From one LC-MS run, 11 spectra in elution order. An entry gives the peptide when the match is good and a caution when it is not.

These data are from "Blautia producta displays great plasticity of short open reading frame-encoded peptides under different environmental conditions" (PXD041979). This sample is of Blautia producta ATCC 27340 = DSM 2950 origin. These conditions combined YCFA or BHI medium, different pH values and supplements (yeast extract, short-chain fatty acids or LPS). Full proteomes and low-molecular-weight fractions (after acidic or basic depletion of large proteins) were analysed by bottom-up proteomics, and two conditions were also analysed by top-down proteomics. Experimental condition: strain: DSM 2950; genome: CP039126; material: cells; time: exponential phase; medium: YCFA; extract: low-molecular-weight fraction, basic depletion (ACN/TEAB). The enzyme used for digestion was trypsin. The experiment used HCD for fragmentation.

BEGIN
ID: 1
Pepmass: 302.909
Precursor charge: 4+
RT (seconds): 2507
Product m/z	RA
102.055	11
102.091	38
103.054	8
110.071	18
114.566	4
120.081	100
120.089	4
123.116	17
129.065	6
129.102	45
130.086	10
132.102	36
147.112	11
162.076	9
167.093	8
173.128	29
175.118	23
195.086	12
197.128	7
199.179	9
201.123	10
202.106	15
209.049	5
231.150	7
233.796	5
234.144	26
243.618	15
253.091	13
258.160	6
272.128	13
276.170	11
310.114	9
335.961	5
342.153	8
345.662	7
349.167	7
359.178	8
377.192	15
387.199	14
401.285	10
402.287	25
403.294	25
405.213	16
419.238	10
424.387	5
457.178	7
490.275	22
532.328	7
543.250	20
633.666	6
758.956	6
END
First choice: KFELFGHDSK at M+1, probability 99%
Backbone bonds with an ion: 8 of 9
Organism: Blautia producta
Ions assigned:
120.08,imm(F)
129.10,y1-H2O
234.14,y2
543.25,y5
110.07,imm(H)
405.21,b3
243.62,y4 2+
387.20,b3-H2O
272.13,y5 2+
276.17,b2
102.06,imm(E)
147.11,y1
130.09,y1-NH3
310.11,GHD internal
342.15,FGH internal
345.66,y6 2+
349.17,y3
457.18,FGHD internal
258.16,b2-H2O

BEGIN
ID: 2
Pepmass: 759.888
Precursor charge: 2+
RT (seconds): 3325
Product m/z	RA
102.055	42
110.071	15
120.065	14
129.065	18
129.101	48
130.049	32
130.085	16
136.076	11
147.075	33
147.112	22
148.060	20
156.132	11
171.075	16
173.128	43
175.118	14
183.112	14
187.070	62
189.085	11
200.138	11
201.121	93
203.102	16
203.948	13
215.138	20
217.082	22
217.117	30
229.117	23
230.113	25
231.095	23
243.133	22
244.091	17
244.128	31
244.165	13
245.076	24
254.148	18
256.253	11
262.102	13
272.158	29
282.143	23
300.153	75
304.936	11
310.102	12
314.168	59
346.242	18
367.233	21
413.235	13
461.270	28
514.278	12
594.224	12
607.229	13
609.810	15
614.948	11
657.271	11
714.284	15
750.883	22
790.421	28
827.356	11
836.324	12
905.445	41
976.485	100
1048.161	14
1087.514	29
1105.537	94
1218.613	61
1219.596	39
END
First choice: EGIIEADSLEDAKK at M+1, probability 99%
Backbone bonds with an ion: 9 of 13
Organism: Blautia producta
Ions assigned:
976.49,y9
1105.54,y10
201.12,SL internal
300.15,b3
187.07,b2
1218.61,y11
314.17,IEA internal
129.10,y1-H2O
173.13,SL-CO internal
102.06,a1
905.45,y8
1087.51,y10-H2O
272.16,a3
790.42,y7
461.27,y4
245.08,ED internal
282.14,b3-H2O
147.11,y1
243.13,IE internal
217.08,ED-CO internal
215.14,IE-CO internal
346.24,y3
130.09,y1-NH3
609.81,y11 2+
183.11,SL-H2O internal
413.24,b4
200.14,AK internal

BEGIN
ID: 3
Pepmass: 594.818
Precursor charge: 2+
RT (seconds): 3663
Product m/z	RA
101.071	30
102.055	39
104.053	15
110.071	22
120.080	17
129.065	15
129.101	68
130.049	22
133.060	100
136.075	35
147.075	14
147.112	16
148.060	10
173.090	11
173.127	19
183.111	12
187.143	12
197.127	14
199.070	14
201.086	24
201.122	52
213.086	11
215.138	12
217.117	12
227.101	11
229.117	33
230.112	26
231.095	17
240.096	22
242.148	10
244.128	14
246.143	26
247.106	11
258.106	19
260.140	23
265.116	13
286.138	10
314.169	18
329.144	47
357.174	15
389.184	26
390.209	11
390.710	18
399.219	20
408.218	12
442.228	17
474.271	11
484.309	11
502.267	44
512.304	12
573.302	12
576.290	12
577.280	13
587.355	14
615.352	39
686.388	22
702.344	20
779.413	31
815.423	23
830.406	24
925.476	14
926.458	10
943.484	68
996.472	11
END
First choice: MKEIIAEQLN, probability 99%
Backbone bonds with an ion: 8 of 9
Organism: Blautia producta
Ions assigned:
133.06,y1
943.48,b8
329.14,AEQ internal
502.27,b4
615.35,b5
102.06,imm(E)
229.12,y2-NH3
101.07,imm(Q)
389.18,b3
246.14,y2
260.14,b2
815.42,b7
686.39,b6
314.17,IAE internal
442.23,IAEQ internal
104.05,imm(M)
357.17,y3-NH3
925.48,b8-H2O
587.36,a5
408.22,b7 2+
474.27,a4
484.31,KEII internal
926.46,b8-NH3

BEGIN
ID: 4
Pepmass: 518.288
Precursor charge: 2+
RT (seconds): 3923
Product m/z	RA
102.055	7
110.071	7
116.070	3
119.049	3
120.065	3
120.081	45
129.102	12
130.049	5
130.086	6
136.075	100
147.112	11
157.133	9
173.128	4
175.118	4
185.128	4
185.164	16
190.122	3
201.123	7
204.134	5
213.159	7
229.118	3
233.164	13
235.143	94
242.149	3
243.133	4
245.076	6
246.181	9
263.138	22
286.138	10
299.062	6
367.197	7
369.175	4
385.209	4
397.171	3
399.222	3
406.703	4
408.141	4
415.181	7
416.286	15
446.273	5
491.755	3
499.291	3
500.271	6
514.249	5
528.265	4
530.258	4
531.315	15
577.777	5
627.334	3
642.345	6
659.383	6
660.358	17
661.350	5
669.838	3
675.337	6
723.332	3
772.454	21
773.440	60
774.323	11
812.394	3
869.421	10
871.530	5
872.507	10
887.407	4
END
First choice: YVIQ(deam)DGLVK, probability 99%
Backbone bonds with an ion: 7 of 8
Organism: Blautia producta
Ions assigned:
136.08,imm(Y)
235.14,a2
773.44,y7
263.14,b2
660.36,y6
185.16,VI-CO internal
531.32,y5
416.29,y4
129.10,y1-H2O
147.11,y1
286.14,DGL internal
872.51,y8
246.18,y2
415.18,IQ(deam)DG internal
213.16,VI internal
130.09,y1-NH3
642.35,y6-H2O
245.08,Q(deam)D internal
385.21,DGLV internal
243.13,IQ(deam) internal

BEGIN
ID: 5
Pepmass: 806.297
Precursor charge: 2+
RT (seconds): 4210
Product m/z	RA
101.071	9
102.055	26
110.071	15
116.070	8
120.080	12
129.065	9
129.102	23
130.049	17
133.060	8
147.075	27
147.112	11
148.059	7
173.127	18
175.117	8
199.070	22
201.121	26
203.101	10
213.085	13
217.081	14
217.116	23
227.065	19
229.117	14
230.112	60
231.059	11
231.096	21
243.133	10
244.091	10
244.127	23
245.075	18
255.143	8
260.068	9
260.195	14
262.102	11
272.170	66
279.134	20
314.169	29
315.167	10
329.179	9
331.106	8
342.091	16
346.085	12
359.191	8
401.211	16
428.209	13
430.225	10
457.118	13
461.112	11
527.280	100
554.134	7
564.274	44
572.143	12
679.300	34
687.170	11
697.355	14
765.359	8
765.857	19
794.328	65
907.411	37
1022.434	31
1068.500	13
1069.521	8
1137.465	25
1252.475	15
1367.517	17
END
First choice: EDDDDDLDDYEPR, probability 99%
Backbone bonds with an ion: 11 of 12
Organism: Blautia producta
Ions assigned:
272.17,y2
794.33,y6
564.27,y4
907.41,y7
679.30,y5
1022.43,y8
201.12,DL-CO internal
102.06,a1
1137.47,y9
227.07,b2-H2O
245.08,b2
1367.52,y11
342.09,b3-H2O
401.21,y3
1252.48,y10
217.08,a2
229.12,DL internal
457.12,b4-H2O
572.14,b5-H2O
346.09,DDD internal
687.17,b6-H2O
231.06,DD internal
461.11,DDDD internal
255.14,y2-NH3
175.12,y1

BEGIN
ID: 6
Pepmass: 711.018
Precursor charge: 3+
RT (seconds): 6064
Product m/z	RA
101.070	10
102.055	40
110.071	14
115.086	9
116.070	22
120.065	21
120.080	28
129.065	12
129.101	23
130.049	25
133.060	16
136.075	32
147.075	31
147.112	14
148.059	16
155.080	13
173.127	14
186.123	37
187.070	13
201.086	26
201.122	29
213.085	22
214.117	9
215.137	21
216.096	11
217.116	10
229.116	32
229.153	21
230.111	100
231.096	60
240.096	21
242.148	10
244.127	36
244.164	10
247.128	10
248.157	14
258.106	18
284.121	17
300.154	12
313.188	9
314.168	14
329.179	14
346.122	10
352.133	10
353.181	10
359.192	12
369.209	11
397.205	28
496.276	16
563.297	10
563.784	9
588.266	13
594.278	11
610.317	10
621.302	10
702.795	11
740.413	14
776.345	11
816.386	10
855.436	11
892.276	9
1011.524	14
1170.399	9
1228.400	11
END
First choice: EQLQNYLDN(deam)GVDHMLALR at M+1, probability 85%
Backbone bonds with an ion: 8 of 17
Organism: Blautia producta
Ions assigned:
230.11,a2
102.06,a1
136.08,imm(Y)
240.10,b2-H2O
258.11,b2
740.41,y6
110.07,imm(H)
1011.52,y9
855.44,y7
776.35,b6
621.30,y11 2+
353.18,b3-H2O
816.39,y14 2+
101.07,imm(Q)
563.78,y10 2+

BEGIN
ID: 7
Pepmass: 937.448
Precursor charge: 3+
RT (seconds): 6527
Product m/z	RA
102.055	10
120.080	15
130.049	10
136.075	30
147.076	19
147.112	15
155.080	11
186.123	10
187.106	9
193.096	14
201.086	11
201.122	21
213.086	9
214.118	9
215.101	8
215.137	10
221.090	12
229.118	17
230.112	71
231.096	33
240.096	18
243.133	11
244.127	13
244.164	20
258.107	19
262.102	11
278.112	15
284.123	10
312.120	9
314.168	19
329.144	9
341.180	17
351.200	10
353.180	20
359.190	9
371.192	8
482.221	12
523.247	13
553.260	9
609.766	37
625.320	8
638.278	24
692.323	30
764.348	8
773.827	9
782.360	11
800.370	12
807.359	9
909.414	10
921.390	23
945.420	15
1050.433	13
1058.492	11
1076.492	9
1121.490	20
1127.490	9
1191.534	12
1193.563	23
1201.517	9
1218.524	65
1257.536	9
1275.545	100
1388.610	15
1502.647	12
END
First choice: EQLEAGATYLDVNIGP(ox)AENDGEDLMK at M+2, probability 85%
Backbone bonds with an ion: 10 of 25
Organism: Blautia producta
Ions assigned:
230.11,a2
692.32,y6
136.08,imm(Y)
921.39,y8
353.18,b3-H2O
1121.49,y10
258.11,b2
314.17,LEA internal
240.10,b2-H2O
147.11,y1
945.42,b9-H2O
1050.43,y9
1191.53,b11
482.22,b4-H2O
800.37,b8
1058.49,b10-H2O
782.36,b8-H2O
102.06,a1
807.36,y7
329.14,DVN internal
553.26,b5-H2O
371.19,b3

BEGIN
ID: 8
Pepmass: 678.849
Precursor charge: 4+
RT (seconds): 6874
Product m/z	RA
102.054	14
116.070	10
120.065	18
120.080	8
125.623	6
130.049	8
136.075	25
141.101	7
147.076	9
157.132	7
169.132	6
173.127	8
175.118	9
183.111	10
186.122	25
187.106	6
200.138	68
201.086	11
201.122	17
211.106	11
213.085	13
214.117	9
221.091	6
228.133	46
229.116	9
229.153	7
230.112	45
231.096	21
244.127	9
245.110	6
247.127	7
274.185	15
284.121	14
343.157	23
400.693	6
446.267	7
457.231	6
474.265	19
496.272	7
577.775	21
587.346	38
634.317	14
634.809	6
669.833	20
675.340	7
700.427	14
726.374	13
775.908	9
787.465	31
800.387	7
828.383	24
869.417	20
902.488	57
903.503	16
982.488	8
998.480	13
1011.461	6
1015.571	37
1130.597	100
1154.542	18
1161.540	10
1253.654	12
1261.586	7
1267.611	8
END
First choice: IDRN(deam)GDGVIGYVLAIGDIGHNDSIAR at M+1, probability 90%
Backbone bonds with an ion: 13 of 25
Organism: Blautia producta
Ions assigned:
136.08,imm(Y)
828.38,b8
343.16,GDIG internal
577.78,y11 2+
869.42,y8
669.83,y13 2+
1154.54,y11
201.12,a2
634.32,y12 2+
998.48,b10
726.37,y14 2+
211.11,b2-H2O
1161.54,b11
175.12,y1
775.91,y15 2+
229.12,b2
1267.61,y12
982.49,y9
446.27,y4
675.34,y6

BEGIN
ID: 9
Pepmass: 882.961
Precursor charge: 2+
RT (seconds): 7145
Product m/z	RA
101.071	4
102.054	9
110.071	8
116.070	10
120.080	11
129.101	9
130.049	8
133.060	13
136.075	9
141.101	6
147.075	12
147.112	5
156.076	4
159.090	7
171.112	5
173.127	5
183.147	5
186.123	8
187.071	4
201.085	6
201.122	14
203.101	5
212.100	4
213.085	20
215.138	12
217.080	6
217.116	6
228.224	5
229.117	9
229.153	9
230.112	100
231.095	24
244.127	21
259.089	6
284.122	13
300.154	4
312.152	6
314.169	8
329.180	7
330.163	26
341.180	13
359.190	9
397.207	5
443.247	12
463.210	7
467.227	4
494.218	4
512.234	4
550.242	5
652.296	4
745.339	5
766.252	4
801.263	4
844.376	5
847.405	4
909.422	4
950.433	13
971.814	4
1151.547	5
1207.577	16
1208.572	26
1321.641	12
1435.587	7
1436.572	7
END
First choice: LTDLLGSLADLTSGSGDK at M+2, probability 90%
Backbone bonds with an ion: 8 of 17
Organism: Blautia producta
Ions assigned:
1208.57,y13 isotope
330.16,b3
244.13,y2-H2O
1207.58,y13
950.43,y10
215.14,b2
443.25,b4
129.10,y1-H2O
463.21,y5
312.15,b3-H2O
147.11,y1
550.24,y6

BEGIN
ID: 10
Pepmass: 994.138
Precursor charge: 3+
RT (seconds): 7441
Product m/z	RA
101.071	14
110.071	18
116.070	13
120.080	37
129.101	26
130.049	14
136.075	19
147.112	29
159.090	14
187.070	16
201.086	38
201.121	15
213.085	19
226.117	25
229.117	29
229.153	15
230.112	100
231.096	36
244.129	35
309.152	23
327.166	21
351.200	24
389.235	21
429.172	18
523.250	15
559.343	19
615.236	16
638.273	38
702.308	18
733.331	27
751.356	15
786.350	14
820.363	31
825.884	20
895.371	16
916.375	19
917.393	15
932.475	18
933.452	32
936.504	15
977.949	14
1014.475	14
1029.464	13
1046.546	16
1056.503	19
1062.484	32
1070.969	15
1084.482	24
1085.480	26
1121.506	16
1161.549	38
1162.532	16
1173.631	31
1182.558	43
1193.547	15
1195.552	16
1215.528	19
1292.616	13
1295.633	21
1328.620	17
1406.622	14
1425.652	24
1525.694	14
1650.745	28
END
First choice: EGIPMAEADVAMIPQTYVELSDEQDVK at M+2, probability 90%
Backbone bonds with an ion: 11 of 26
Organism: Blautia producta
Ions assigned:
1161.55,y10
1062.48,y9
933.45,y8
820.36,y7
147.11,y1
1650.75,y14
733.33,y6
129.10,y1-H2O
1085.48,b11 isotope
1084.48,b11
1425.65,b14
309.15,PQT-H2O internal
327.17,PQT internal
825.88,y14 2+
1215.53,b12
136.08,imm(Y)
1328.62,b13
615.24,PMAEAD internal
187.07,b2
229.15,y2-NH3
101.07,imm(Q)

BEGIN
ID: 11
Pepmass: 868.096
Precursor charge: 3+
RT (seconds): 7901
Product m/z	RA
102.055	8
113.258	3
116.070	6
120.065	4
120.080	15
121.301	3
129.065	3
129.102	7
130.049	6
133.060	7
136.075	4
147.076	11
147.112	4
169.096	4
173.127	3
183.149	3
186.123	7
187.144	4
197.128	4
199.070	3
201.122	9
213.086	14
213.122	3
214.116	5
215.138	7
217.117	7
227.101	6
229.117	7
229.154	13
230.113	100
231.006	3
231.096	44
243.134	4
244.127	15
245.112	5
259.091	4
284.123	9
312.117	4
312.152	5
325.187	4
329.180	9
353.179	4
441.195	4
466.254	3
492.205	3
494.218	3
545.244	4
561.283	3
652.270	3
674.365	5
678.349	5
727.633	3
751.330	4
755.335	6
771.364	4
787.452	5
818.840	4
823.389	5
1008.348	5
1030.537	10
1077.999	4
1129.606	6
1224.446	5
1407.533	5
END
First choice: EIGALGN(deam)GQGFSNPEVDQLLDDALK at M+1, probability 80%
Ions assigned:
120.08,imm(F)
1030.54,y9
329.18,y6-NH3 2+
102.06,a1
215.14,a2
129.10,y1-H2O
1129.61,y10
678.35,y12 2+
787.45,y7
674.37,y6
823.39,b9-H2O
353.18,b4-H2O
147.11,y1
243.13,b2
561.28,y5